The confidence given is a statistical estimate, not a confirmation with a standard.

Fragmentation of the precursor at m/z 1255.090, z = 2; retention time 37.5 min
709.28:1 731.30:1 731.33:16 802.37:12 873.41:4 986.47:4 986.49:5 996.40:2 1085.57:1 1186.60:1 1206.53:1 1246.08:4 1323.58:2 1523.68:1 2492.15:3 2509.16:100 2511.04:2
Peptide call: AASSASSM[Oxidation]WTANAATVLAAPDTADGR
Match confidence: 90%
PTMs: oxidation on M8 | Matched intensity: 93% | Backbone bonds with an ion: 8 of 25 | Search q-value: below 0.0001 | Protein: N-succinylarginine dihydrolase 1 (astB1, Q9AAL4) | Location: 98-123 | Measured neutral mass: 2508.165 Da | Stretches of unproven order: A1-M8, W9-T10, A11-A14, P20-R26
What each peak is: 731.33 [y7], 802.37 [y8], 873.41 [y9], 986.49 [y10], 1085.57 [y11], 1186.60 [y12], 709.28 [b8], 996.40 [b10], 1323.58 [b14], 1523.68 [b16], 1246.08 [p-H2O^2+], 2509.16 [p]

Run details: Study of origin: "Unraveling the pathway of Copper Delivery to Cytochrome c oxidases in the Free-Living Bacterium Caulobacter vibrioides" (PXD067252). Biological source: Caulobacter vibrioides NA1000. Digestion enzyme: trypsin. The mass spectrometer was timsTOF Pro.